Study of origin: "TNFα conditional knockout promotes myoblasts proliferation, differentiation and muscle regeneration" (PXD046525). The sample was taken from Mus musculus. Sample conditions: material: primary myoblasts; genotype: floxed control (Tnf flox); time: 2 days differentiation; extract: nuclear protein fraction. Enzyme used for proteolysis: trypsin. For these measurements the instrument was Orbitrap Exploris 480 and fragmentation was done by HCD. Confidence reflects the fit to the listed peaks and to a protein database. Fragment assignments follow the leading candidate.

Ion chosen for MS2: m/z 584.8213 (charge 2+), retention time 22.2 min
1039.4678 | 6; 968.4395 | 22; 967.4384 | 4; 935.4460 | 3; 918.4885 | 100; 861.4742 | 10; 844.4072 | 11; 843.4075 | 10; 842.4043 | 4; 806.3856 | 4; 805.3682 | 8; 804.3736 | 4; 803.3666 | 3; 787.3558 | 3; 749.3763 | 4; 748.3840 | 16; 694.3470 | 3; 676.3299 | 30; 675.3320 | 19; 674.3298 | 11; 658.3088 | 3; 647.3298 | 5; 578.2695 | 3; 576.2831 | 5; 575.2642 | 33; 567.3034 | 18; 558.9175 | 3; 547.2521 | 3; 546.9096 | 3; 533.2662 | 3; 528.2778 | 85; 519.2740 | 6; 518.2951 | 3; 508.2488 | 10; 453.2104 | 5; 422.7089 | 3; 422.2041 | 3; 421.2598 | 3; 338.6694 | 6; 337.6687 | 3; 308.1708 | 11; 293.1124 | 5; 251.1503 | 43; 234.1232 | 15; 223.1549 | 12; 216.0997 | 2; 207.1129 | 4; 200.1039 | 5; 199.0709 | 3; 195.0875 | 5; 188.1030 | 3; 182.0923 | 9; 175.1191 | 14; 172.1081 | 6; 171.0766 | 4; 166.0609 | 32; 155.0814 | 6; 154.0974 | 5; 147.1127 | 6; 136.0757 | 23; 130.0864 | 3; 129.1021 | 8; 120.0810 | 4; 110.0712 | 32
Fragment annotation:
* 175.12 = y1+
* 518.30 = y4+
* 647.33 = y5+
* 748.38 = y6+
* 861.47 = y7+
* 918.49 = y8+
* 528.28 = y9++
* 251.15 = b2+
* 308.17 = b3+
* 421.26 = b4+
* 519.27 = y9-H2O++
* 223.15 = a2+
* 195.09 = internal-HG
* 110.07 = immonium H
Rank 1: IHGLTETIER
Assignment confidence: secure, 99%
Modified residues: none; Molecular formula: C50H85N15O17; Calculated monoisotopic mass: 1167.6248 Da; From protein: Cerebellar degeneration-related protein 2-like (Cdr2l, A2A6T1); Location: 112-121